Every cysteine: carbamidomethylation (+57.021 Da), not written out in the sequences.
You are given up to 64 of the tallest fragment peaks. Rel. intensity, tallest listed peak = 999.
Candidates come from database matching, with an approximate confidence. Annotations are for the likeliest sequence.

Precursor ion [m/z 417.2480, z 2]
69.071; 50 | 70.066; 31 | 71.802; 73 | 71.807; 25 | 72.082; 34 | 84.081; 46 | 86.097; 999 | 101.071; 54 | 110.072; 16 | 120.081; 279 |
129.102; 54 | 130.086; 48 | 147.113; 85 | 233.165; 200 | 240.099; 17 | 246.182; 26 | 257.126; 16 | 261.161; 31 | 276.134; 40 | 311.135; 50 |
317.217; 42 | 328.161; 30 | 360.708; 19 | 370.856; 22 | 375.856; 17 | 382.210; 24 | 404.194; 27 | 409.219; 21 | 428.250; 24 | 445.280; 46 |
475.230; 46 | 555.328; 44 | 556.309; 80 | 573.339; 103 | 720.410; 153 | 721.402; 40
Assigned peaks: [(147.113, "y1"), (246.182, "y2"), (317.217, "y3"), (445.280, "y4"), (573.339, "y5"), (720.410, "y6"), (360.708, "y6^2+"), (261.161, "b2"), (129.102, "y1-18"), (130.086, "y1-17"), (428.250, "y4-17"), (556.309, "y5-17"), (233.165, "a2"), (257.126, "int. QQ"), (276.134, "int. FQ"), (328.161, "int. QQA"), (404.194, "int. FQQ"), (475.230, "int. FQQA"), (72.082, "imm. V"), (84.081, "imm. K-17"), (86.097, "imm. L/I"), (101.071, "imm. Q"), (120.081, "imm. F")]
ID: IFQQAVK
Estimated probability: 0.99
Theoretical neutral mass: 832.4807 Da; Error: +0.9 ppm; Bonds covered: 6 of 6; Stretches of unproven order: none

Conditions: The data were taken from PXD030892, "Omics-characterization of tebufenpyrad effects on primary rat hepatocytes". The sample originates from Rattus norvegicus. Experimental condition: treatment: vehicle (DMSO); dose: 0 µM (1% DMSO); time: 24 h. Digestion was done with trypsin. Instrument = Q Exactive.